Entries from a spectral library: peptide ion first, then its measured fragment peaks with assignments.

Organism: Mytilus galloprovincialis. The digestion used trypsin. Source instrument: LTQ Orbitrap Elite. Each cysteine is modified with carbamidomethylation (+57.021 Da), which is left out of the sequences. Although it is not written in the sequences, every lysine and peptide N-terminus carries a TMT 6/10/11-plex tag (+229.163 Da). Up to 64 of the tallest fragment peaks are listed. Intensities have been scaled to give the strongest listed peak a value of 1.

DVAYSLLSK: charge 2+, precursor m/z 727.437
-----
110.071(0.08)
120.080(0.04)
136.075(0.05) "Y immonium"
173.149(0.05)
175.119(0.05)
176.159(0.05)
186.152(0.06)
188.159(0.10)
230.170(0.45) "intact tag"
248.180(0.04)
253.241(0.93)
255.248(0.08)
257.255(0.90)
259.261(0.06)
259.274(1.00)
273.211(0.10)
309.687(0.03)
344.211(0.03)
345.196(0.41) "b(1)"
349.304(0.06)
376.275(0.14) "y(1)"
416.270(0.11) "a(2)"
427.199(0.03)
443.279(0.03)
444.265(0.21) "b(2)"
446.210(0.03)
463.306(0.16) "y(2)"
487.307(0.08) "a(3)"
494.979(0.03)
515.303(0.31) "b(3)"
522.742(0.03)
576.392(0.15) "y(3)"
586.515(0.03)
646.611(0.03)
650.374(0.12) "a(4)"
678.365(0.13) "b(4)"
689.477(0.07) "y(4)"
704.217(0.03)
747.386(0.06) "b(5)-H2O"
751.674(0.04)
765.396(0.42) "b(5)"
776.507(0.20) "y(5)"
777.180(0.03)
817.441(0.04)
848.770(0.04)
850.481(0.08) "a(6)"
860.467(0.09) "b(6)-H2O"
863.439(0.04)
872.684(0.04)
878.478(0.21) "b(6)"
926.547(0.04)
939.567(0.11) "y(6)"
966.235(0.04)
991.562(0.12) "b(7)"
1010.602(0.15) "y(7)"
1079.583(0.06)
1170.898(0.05)
1275.451(0.06)
1281.740(0.04)
1294.651(0.12)
1296.751(0.40)
1298.735(0.16)
1376.684(0.04)
1459.631(0.04)
-----
Probability: 0.99

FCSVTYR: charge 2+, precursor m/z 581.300
-----
110.071(0.08)
112.087(0.03) "R-NH3 immonium"
116.070(0.03)
120.080(0.05) "F immonium"
132.141(0.03)
133.042(0.04) "C(cam) immonium"
136.075(0.18) "Y immonium"
159.091(0.08)
175.119(0.31) "y(1)"
186.153(0.05)
188.159(0.06)
206.092(0.04)
230.059(0.03)
230.170(0.48) "intact tag"
237.123(0.07)
248.070(0.04)
248.179(0.03)
251.247(0.87)
253.253(0.07)
257.254(1.00)
261.268(0.97)
265.117(0.04)
315.177(0.10)
315.259(0.05)
321.155(0.08) "y(2)-NH3"
329.128(0.04) "int(CSV-H2O)"
338.182(0.03) "y(2)"
347.137(0.03) "int(CSV)"
349.243(0.04) "a(1)"
349.304(0.04)
358.228(0.03)
376.274(0.06)
377.239(0.07) "b(1)"
382.152(0.03)
422.203(0.04) "y(3)-NH3"
439.229(0.06) "y(3)"
489.256(0.12)
489.363(0.03)
537.267(0.12) "b(2)"
538.297(0.03) "y(4)"
596.305(0.06) "a(3)"
624.300(0.24) "b(3)"
670.404(0.04)
673.369(0.19)
695.372(0.10) "a(4)"
723.369(0.16) "b(4)"
780.390(0.04)
785.359(0.12) "y(6)"
796.418(0.05) "a(5)"
806.401(0.05) "b(5)-H2O"
819.367(0.03)
824.416(0.14) "b(5)"
880.165(0.03)
911.774(0.03)
928.446(0.03)
932.430(0.16)
959.437(0.06)
963.448(0.04)
986.445(0.10)
1002.628(0.12)
1003.467(0.18)
1004.465(0.74)
1007.468(0.31)
1057.349(0.03)
-----
Probability: 0.99

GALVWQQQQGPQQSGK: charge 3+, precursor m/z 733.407
-----
101.071(0.17) "Q immonium"
110.071(0.11)
136.076(0.05)
146.092(0.05)
155.082(0.06) "int(GP)"
159.092(0.17) "W immonium"
187.087(0.05)
230.170(0.51) "intact tag"
240.098(0.09)
253.242(0.64)
255.262(0.52)
257.125(0.08) "int(QQ)"
259.122(0.09)
259.275(0.55)
283.141(0.07) "int(QGP)"
298.120(0.05)
332.177(0.05)
358.230(0.18) "b(2)"
376.276(0.13) "y(1)"
433.299(0.20) "y(2)"
463.842(0.05)
471.313(0.53) "b(3)"
492.032(0.04)
508.292(0.04)
520.329(0.40) "y(3)"
542.385(0.16) "a(4)"
556.108(0.04)
564.901(0.04)
570.382(1.00) "b(4)"
605.933(0.07)
646.325(0.05)
648.386(0.31) "y(4)"
652.748(0.05)
668.965(0.04)
747.424(0.04)
754.819(0.06)
756.463(0.30) "b(5)"
759.418(0.18) "y(5)-NH3"
763.317(0.05)
776.449(0.05) "y(5)"
785.930(0.05)
826.057(0.05)
846.242(0.07)
861.501(0.05)
873.496(0.12) "y(6)"
879.098(0.05)
884.518(0.35) "b(6)"
901.545(0.09)
930.521(0.31) "y(7)"
945.644(0.07)
955.041(0.05)
1012.580(0.18) "b(7)"
1016.003(0.05)
1156.932(0.07)
1218.488(0.06)
1227.786(0.06)
1251.100(0.06)
1308.713(0.11)
1381.244(0.06)
1430.775(0.06)
1434.152(0.06)
1577.537(0.07)
1750.235(0.07)
1820.119(0.07)
-----
Probability: 0.99